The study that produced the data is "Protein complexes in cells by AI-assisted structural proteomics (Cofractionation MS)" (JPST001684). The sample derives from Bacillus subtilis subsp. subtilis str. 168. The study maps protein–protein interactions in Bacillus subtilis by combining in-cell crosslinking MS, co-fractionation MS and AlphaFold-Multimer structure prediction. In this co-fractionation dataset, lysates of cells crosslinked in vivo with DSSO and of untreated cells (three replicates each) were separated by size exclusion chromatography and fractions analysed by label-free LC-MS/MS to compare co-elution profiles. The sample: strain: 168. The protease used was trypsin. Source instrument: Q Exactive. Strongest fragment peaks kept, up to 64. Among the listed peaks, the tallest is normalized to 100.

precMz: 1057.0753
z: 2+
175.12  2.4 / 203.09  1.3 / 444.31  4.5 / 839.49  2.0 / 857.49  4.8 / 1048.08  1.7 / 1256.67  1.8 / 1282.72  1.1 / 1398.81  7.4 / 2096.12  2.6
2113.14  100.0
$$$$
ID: MAVGLGADVTIIDLNADRLR (confidence 0.90)
Mods: none; Chemical formula: C90H157N27O29S; Theoretical neutral mass: 2112.1361 Da; Precursor error: -0.0 ppm; Explained intensity: 98%; Precursor neutral mass: 2112.136 Da; Order not shown by the fragments: M1-A2, V3-D8, V9-D13, L14-D17, R18-L19
Labelled peaks:
175.12,y1
444.31,y3
857.49,y7
1398.81,y12
203.09,b2
1256.67,b13
839.49,y7-H2O
1282.72,y11-NH3
1048.08,precursor-H2O++
2113.14,precursor